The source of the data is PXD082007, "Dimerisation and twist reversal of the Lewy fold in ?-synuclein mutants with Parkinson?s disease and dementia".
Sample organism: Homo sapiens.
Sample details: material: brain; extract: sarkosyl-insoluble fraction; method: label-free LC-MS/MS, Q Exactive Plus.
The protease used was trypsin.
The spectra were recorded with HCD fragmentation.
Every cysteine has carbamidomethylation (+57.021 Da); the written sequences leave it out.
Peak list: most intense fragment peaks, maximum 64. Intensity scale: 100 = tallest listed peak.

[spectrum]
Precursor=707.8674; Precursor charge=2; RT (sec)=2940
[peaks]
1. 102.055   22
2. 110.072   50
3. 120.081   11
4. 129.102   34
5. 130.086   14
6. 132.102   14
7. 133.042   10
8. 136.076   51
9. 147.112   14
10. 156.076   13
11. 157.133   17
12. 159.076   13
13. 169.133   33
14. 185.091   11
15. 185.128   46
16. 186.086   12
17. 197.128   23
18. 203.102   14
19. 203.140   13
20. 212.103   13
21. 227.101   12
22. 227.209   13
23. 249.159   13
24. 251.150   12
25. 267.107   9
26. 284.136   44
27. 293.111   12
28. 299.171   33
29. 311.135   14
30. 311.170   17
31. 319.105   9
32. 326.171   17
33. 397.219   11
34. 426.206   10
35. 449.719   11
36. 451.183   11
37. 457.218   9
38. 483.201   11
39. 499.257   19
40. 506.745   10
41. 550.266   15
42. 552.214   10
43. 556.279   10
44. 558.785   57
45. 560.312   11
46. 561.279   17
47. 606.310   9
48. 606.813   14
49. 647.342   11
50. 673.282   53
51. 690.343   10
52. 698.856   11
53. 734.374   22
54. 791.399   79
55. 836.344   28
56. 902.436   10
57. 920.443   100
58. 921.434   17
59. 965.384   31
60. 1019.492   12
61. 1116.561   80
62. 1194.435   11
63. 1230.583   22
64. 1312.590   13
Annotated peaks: 102.055 -> y1-H2O; 157.133 -> a2; 169.133 -> int(PV-CO); 185.128 -> b2; 186.086 -> int(AN); 197.128 -> int(PV); 212.103 -> int(NP); 299.171 -> b3; 311.170 -> int(NPV); 326.171 -> int(PVE); 550.266 -> y11-NH3 2+; 558.785 -> y11 2+; 560.312 -> y5; 647.342 -> y6; 698.856 -> precursor-H2O 2+; 734.374 -> y7; 791.399 -> y8; 902.436 -> y9-H2O; 920.443 -> y9; 1019.492 -> y10; 1116.561 -> y11; 1230.583 -> y12
First choice: IANPVEGSSGRQVT
Certainty: 99%
PTMs: none
Mass error: -0.7 ppm
Intensity explained: 48%
Cleavages seen: 8 of 13
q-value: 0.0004
Taxon: Homo sapiens
Neutral mass: 1413.720 Da
Residues whose order the peaks leave open: I1-A2, G10-T14